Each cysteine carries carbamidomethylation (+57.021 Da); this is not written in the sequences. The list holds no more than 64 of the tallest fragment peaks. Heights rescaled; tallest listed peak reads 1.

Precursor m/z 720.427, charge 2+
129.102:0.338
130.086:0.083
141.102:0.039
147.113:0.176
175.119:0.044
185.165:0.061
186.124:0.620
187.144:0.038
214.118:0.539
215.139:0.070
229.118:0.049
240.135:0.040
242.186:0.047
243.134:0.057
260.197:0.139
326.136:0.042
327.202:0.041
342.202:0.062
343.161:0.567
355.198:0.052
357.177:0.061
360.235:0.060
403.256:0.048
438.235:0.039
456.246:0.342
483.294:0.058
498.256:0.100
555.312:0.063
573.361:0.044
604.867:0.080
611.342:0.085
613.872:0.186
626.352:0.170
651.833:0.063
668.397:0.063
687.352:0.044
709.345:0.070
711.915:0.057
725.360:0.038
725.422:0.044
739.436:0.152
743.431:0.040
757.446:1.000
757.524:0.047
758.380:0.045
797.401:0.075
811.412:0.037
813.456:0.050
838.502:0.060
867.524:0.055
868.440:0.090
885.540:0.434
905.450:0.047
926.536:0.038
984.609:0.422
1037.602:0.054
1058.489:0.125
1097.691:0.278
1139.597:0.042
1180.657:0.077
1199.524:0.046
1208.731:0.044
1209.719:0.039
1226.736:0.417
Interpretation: NVELVKPSGLE(+14.02)LK, 0.90
Modified residues: methylation on E11
Molecular formula: C65H114N16O20
Share of listed intensity explained: 80%
Bond coverage: 9 of 12
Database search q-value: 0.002
Protein match: Small ribosomal subunit protein uS5 (rpsE, A5FN04)
Position in protein: 6-18
Species: Flavobacterium johnsoniae
Observed mass: 1438.839 Da
Order taken from the database: N1-V2, P7-S8, G9-L10
Peak labels:
129.102:0.338 y1-H2O
130.086:0.083 y1-NH3
141.102:0.039 ?
147.113:0.176 y1
175.119:0.044 ?
185.165:0.061 ?
186.124:0.620 a2
187.144:0.038 ?
214.118:0.539 b2
215.139:0.070 internal-EL-CO
229.118:0.049 internal-VE
240.135:0.040 ?
242.186:0.047 y2-H2O
243.134:0.057 internal-EL
260.197:0.139 y2
326.136:0.042 b3-NH3
327.202:0.041 ?
342.202:0.062 internal-VEL
343.161:0.567 b3
355.198:0.052 internal-PSGL
357.177:0.061 ?
360.235:0.060 ?
403.256:0.048 y3
438.235:0.039 b4-H2O
456.246:0.342 b4
483.294:0.058 ?
498.256:0.100 internal-PSGLE(+14.02)
555.312:0.063 b5
573.361:0.044 y5
604.867:0.080 y11-H2O++
611.342:0.085 internal-PSGLE(+14.02)L
613.872:0.186 y11++
626.352:0.170 ?
651.833:0.063 ?
668.397:0.063 ?
687.352:0.044 ?
709.345:0.070 ?
711.915:0.057 precursor-NH3++
725.360:0.038 ?
725.422:0.044 ?
739.436:0.152 y7-H2O
743.431:0.040 ?
757.446:1.000 y7
757.524:0.047 ?
758.380:0.045 ?
797.401:0.075 ?
811.412:0.037 ?
813.456:0.050 ?
838.502:0.060 ?
867.524:0.055 y8-H2O
868.440:0.090 ?
885.540:0.434 y8
905.450:0.047 ?
926.536:0.038 ?
984.609:0.422 y9
1037.602:0.054 b10
1058.489:0.125 ?
1097.691:0.278 y10
1139.597:0.042 ?
1180.657:0.077 b11
1199.524:0.046 ?
1208.731:0.044 y11-H2O
1209.719:0.039 y11-NH3
1226.736:0.417 y11

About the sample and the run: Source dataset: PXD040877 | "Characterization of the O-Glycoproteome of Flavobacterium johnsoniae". Sample organism: Flavobacterium johnsoniae UW101. Sample conditions: strain: UW101; extract: SDS-PAGE gel bands, trypsin digest. Enzyme: trypsin. Data were collected on Orbitrap Fusion Lumos.